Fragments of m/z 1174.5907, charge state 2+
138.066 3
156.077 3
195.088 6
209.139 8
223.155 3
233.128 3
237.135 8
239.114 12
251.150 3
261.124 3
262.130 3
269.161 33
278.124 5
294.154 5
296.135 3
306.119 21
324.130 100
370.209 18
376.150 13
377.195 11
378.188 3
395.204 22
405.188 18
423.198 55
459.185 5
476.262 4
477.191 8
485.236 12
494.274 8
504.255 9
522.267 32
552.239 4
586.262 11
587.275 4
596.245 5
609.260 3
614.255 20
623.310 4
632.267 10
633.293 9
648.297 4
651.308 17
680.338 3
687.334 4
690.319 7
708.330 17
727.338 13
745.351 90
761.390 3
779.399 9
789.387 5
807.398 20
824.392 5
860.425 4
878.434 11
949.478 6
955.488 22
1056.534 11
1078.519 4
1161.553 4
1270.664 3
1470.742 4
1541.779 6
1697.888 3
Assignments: {"324.130": "b3", "745.351": "y6", "423.198": "b4", "269.161": "y2", "522.267": "b5", "395.204": "a4", "955.488": "y8", "306.119": "b3-H2O", "614.255": "internal PYDTH", "807.398": "b8", "405.188": "b4-H2O", "370.209": "y3", "708.330": "b7", "651.308": "b6", "376.150": "internal PYD", "727.338": "y6-H2O", "485.236": "y4", "239.114": "internal TH", "878.434": "b9", "1056.534": "y9", "504.255": "b5-H2O", "633.293": "b6-H2O", "779.399": "a8", "237.135": "internal HV", "494.274": "a5", "209.139": "internal HV-CO", "690.319": "b7-H2O", "949.478": "b10", "1541.779": "y14", "195.088": "internal GH", "294.154": "internal GHV", "789.387": "b8-H2O", "1161.553": "b12-H2O", "687.334": "internal PIPYDT", "860.425": "b9-H2O", "648.297": "y5", "1078.519": "b11", "623.310": "a6", "1470.742": "y13", "1270.664": "y11", "1697.888": "y16", "680.338": "a7", "233.128": "internal PY-CO", "251.150": "y2-H2O", "296.135": "a3", "261.124": "internal PY"}
Peptide call: EGHVVEGVAAETITPIPYDTHI
How sure: confident, 99%
Modified residues: none; Elemental formula: C105H162N26O35; Calculated monoisotopic mass: 2347.1696 Da; Share of listed intensity explained: 88%; Backbone bonds with an ion: 16 of 21; Precursor neutral mass: 2347.167 Da; Residues whose order the peaks leave open: E1-H3, T12-I13, P15-I16, H21-I22

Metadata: Conditions of this sample: material: conidial surface peptides (trypsin shaving); medium: potato dextrose agar. The proteins had been digested by trypsin. Measured on Q Exactive HF.